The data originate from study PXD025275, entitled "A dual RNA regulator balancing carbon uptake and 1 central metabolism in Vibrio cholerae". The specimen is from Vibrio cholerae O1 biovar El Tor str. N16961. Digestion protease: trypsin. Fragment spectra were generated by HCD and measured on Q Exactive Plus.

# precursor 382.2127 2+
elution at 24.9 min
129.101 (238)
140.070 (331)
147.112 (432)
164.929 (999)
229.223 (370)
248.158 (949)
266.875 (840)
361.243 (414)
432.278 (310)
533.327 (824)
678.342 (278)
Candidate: ETTALTK (confident, 99%)
Modifications: none | Theoretical neutral mass: 762.4123 Da | Intensity explained: 53% | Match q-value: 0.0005 | Precursor neutral mass: 762.411 Da
Matched peaks:
y1-H2O+: 129.101
y1+: 147.112
y2+: 248.158
y3+: 361.243
y4+: 432.278
y5+: 533.327